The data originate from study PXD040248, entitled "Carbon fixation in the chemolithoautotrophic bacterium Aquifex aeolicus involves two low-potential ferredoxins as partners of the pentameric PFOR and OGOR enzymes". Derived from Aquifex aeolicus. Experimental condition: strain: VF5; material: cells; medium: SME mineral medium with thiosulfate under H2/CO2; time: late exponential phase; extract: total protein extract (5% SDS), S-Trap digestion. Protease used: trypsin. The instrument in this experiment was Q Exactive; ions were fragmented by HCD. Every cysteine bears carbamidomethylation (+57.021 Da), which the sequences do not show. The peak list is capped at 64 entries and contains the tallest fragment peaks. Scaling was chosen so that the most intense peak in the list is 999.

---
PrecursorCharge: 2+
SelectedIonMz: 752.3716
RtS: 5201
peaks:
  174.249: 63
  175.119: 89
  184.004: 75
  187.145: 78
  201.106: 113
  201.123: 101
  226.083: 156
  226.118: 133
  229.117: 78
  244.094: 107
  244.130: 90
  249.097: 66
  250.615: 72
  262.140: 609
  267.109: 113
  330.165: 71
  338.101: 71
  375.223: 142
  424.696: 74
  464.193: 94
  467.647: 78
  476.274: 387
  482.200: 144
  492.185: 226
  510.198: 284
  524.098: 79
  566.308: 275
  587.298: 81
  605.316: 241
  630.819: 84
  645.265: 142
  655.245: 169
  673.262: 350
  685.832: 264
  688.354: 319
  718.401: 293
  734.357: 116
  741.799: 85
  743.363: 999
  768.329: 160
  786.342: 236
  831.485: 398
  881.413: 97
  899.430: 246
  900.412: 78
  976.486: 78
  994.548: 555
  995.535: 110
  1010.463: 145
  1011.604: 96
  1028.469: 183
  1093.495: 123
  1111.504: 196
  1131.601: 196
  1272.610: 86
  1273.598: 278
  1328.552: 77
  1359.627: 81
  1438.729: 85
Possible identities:
* ENEHYIIETLDK (0.99)
Modifications: none
Chemical formula: C66H102N16O24
Calculated monoisotopic mass: 1502.7253 Da
Precursor error: +2.2 ppm
Cleavages seen: 9 of 11
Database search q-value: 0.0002
Protein match: Metallophosphoesterase TT1561-like domain-containing protein (aq_1956, O67769)
Location: 69-80
Species: Aquifex aeolicus
Observed mass: 1502.729 Da
Peptide ends: one end was not made by the enzyme
Residues the ladder does not order: E1-N2, D11-K12
Labelled peaks: [(743.363, "p-H2O^2+"), (262.140, "y2"), (994.548, "y8"), (831.485, "y7"), (476.274, "y4"), (673.262, "b5"), (718.401, "y6"), (510.198, "b4"), (566.308, "y9^2+"), (899.430, "b7"), (605.316, "y5"), (786.342, "b6"), (492.185, "b4-H2O"), (1111.504, "b9-H2O"), (1131.601, "y9"), (1028.469, "b8"), (655.245, "b5-H2O"), (768.329, "b6-H2O"), (226.083, "b2-H2O"), (1010.463, "b8-H2O"), (482.200, "a4"), (375.223, "y3"), (645.265, "a5"), (267.109, "internal EH"), (244.094, "b2"), (201.123, "internal LD-CO"), (881.413, "b7-H2O"), (244.130, "y2-H2O"), (587.298, "y5-H2O"), (229.117, "internal LD"), (330.165, "internal TLD"), (249.097, "internal EH-H2O")]